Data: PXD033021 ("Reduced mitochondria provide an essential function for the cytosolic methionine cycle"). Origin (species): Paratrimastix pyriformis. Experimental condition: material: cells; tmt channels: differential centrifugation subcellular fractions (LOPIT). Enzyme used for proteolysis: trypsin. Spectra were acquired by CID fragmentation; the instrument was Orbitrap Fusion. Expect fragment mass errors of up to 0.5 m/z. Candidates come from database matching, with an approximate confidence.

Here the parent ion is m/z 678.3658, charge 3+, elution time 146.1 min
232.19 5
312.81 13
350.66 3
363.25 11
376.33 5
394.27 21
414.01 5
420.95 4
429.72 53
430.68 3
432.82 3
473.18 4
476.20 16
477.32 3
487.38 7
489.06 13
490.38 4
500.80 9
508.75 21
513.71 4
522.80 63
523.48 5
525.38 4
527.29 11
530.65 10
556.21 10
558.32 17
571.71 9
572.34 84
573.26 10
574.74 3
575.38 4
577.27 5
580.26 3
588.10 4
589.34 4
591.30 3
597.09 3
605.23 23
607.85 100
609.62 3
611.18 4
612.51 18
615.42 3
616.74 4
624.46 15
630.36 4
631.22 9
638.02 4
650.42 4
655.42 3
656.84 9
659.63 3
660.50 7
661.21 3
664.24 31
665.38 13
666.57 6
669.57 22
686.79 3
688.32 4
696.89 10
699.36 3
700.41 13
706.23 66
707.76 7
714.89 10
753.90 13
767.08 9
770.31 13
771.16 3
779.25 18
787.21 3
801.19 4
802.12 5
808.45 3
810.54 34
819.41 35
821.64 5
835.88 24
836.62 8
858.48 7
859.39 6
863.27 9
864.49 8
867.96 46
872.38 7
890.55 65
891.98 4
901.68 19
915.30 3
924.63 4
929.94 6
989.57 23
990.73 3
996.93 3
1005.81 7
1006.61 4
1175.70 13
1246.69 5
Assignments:
- y2, 232.19
- b4²⁺, 312.81
- y3, 363.25
- b5²⁺, 394.27
- b6²⁺, 429.72
- y4, 476.20
- y4+i, 477.32
- b3, 487.38
- b7²⁺, 522.80
- b8²⁺, 572.34
- y5, 605.23
- b9²⁺, 607.85
- b10²⁺, 664.24
- y6-H2O, 688.32
- y6, 706.23
- b11²⁺, 714.89
- b12-H2O²⁺ or b5-NH3, 770.31
- b12²⁺, 779.25
- y7, 819.41
- b13²⁺, 835.88
- b6, 858.48
- y8, 890.55
- b14²⁺, 901.68
- b15²⁺, 929.94
- y9, 989.57
- y9+i, 990.73
- y10, 1175.70
- y11, 1246.69
Possible identities:
1. [TMT6plex]-VSAHYAWVALTELMGR, probability 0.99
Mods: a TMT 6/10/11-plex tag on the N-terminus
Elemental formula: C90[13C]4H146N23[15N]O24S
Calculated mass: 2032.0767 Da
Matched intensity: 58%
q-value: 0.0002
Taxon: Paratrimastix pyriformis